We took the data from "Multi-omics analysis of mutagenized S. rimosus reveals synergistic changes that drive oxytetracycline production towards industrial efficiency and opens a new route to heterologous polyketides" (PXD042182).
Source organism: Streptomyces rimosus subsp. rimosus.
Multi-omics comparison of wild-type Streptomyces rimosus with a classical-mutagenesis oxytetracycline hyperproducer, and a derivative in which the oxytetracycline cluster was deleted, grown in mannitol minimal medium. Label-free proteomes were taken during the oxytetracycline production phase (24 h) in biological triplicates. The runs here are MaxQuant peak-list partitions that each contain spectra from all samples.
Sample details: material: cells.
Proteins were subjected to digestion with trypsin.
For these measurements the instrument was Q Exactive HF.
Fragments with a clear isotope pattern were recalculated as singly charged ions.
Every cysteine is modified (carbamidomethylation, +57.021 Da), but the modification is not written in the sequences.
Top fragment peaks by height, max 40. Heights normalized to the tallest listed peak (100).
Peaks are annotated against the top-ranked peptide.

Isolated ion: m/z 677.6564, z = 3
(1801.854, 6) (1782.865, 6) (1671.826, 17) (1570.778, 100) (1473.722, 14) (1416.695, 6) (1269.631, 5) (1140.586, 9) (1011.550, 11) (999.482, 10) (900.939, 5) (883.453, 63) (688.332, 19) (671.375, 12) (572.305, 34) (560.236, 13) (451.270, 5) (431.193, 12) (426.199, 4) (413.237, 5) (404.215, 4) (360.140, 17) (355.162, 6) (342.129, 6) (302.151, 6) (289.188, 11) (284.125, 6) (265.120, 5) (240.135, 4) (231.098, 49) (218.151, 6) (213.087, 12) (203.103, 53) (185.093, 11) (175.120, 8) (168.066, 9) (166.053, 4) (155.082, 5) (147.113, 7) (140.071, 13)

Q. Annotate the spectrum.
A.
y1 147.11
int(PG) 155.08
a2 203.10
b2-H2O 213.09
y2 218.15
b2 231.10
int(PAD) 284.13
y3 289.19
int(PGF) 302.15
b3-H2O 342.13
int(PADA) 355.16
b3 360.14
y4 404.22
int(PADAA) 426.20
int(PGFE) 431.19
int(PGFEE) 560.24
y6 572.31
y7 671.38
int(PGFEEK) 688.33
y9 883.45
y17++ 900.94
y10 1011.55
y11 1140.59
y12 1269.63
y13 1416.70
y14 1473.72
y15 1570.78
y16 1671.83
y17-H2O 1782.87

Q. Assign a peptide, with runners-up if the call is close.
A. TEETPGFEEKPDVPADAAK - firm

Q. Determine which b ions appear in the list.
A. b2 and b3.

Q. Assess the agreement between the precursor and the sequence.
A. Calc. m/z 677.6566, error -0.3 ppm.